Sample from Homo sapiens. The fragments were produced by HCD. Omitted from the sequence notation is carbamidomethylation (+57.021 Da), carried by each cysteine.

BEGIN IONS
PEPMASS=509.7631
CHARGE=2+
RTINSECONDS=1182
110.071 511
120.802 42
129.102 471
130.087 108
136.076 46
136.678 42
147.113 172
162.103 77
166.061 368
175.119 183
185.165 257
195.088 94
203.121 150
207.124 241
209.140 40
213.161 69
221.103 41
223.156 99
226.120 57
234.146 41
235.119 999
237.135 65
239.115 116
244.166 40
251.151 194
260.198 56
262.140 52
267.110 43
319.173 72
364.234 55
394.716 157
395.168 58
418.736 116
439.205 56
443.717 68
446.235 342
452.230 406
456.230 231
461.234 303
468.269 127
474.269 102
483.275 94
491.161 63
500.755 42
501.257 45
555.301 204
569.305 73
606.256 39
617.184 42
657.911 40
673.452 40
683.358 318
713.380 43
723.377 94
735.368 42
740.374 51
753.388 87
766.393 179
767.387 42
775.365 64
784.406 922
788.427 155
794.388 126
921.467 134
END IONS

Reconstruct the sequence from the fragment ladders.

Precursor neutral mass is 1017.512 Da (m/z 509.7631, charge state 2+).

y ladder (C-terminus first), start = water + proton (19.018):
y1 175.119: +156.101 = R
y3 319.173: +144.054 = a mass that would fit G + S
y4 456.230: +137.057 = H
y5 555.301: +99.071 = V
y6 683.358: +128.057 = Q
y7 784.406: +101.048 = T
y8 921.467: +137.061 = H
What is left from the last y ion to MH+: 97.05 = P

That gives PHTQVH[144.054]R; these steps do not settle the rest.

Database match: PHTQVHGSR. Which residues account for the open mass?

144.054 = GS (calculated 144.053)
The peptide's calculated mass is 1017.510 Da.

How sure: almost certain, 99%
Peak assignments: H immonium = 110.07 | y1 = 175.12 | internal HG = 195.09 | a2 = 207.12 | internal VH-CO = 209.14 | internal HT-H2O = 221.10 | b2 = 235.12 | internal VH = 237.14 | internal HT = 239.12 | y3 = 319.17 | y4-NH3 = 439.21 | y8-H2O(2+) = 452.23 | y4 = 456.23 | y8(2+) = 461.23 | parent-H2O(2+) = 500.76 | parent-NH3(2+) = 501.26 | y5 = 555.30 | y6 = 683.36 | y7-H2O = 766.39 | y7-NH3 = 767.39 | y7 = 784.41 | y8 = 921.47